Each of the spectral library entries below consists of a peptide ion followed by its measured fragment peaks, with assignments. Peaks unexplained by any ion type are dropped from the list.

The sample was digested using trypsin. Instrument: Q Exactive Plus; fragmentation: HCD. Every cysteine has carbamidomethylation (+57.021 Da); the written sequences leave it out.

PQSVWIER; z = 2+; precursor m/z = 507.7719
72.081 51 immonium V
84.045 8 immonium E-18
86.097 100 immonium L/I
101.071 13 immonium Q
102.055 11 immonium E
112.087 5 immonium R-17
158.092 3 y1-17
159.091 6 immonium W
175.119 31 y1
198.123 10 a2
226.118 22 b2
304.161 3 y2
313.150 6 b3
373.188 4 int(SVW)
417.244 6 y3
450.241 6 y7-18^2
499.257 8 precursor-17^2
603.326 14 y4
702.392 6 y5
789.422 44 y6
900.462 10 y7-17
917.480 16 y7
Assignment confidence: 99%

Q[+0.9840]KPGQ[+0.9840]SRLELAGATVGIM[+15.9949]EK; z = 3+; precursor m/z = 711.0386
147.112 27 y1
173.091 8 int(AT)
173.127 11 int(TV-28)
185.127 8 int(LA)
201.122 12 int(TV)
217.081 7 int(Q[+0.9840]S)
230.148 8 a2
240.132 100 b2-18
258.144 14 b2
284.121 9 int(PGQ[+0.9840])
359.190 7 y3-64
423.187 15 y3
593.295 31 y5
625.326 12 b12-18^2
661.345 9 b13-17^2
692.361 12 y6
705.371 8 precursor-17^3
793.399 11 y7
798.407 7 b16^2
857.466 12 y9-64
888.958 13 y17^2
905.481 70 y18-64^2
921.459 9 y9
928.479 14 b18^2
937.479 96 y18^2
992.496 8 y10
1320.690 7 b13-18
Assignment confidence: 98%

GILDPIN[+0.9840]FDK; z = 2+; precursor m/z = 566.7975
84.081 14 immonium K-17
86.097 100 immonium L/I
88.040 2 immonium D
120.081 31 immonium F
129.102 17 y1-18
130.086 10 y1-17
143.118 62 a2
147.113 14 y1
171.112 25 b2
183.149 12 int(PI-28)
201.123 11 int(LD-28)
211.143 7 int(PI)
229.118 8 int(LD)
262.140 4 y2
284.196 3 b3
326.170 10 int(LDP)
367.689 11 y6^2
409.207 9 y3
441.195 4 int(DPIN[+0.9840])
473.239 3 int(PIN[+0.9840]F)
524.235 12 y4
588.264 8 int(PIN[+0.9840]FD)
637.318 3 y5
734.370 34 y6
849.392 7 y7
962.479 6 y8
Assignment confidence: 99%

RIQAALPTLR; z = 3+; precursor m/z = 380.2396
84.044 6 immonium Q-17
86.096 100 immonium L/I
101.071 2 immonium Q
112.087 3 immonium R-17
157.132 3 int(AL-28)
158.091 3 y1-17
171.111 3 int(PT-28)
175.118 14 y1
185.128 2 int(AL)
187.143 5 int(TL-28)
199.105 2 int(PT)
199.628 5 b3^2
215.137 3 int(TL)
243.654 8 y4^2
253.163 2 b2-17
288.203 4 y2
372.221 2 y3-17
389.248 7 y3
398.248 6 b3
441.289 4 a4
468.289 4 y4-18
469.285 18 b4
486.299 31 y4
512.325 13 a5
523.300 2 b5-17
540.321 25 b5
599.385 3 y5
625.409 5 a6
653.398 3 b6
Assignment confidence: 99%

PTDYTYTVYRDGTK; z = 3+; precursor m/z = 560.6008
129.102 70 y1-18
130.086 18 y1-17
136.075 100 immonium Y
147.112 35 y1
171.112 31 a2
199.107 15 b2
305.182 11 y3
314.133 10 b3
362.133 8 int(TDY-18)
380.144 9 int(TDY)
551.781 7 y9^2
552.285 8 y9^2+i
602.300 10 y10^2
683.833 7 y11^2
739.370 29 y6
741.345 7 y12^2
741.849 7 y12^2+i
791.867 10 y13^2
792.365 11 y13^2+i
838.436 18 y7
939.484 36 y8
1102.541 19 y9
1203.593 11 y10
Assignment confidence: 99%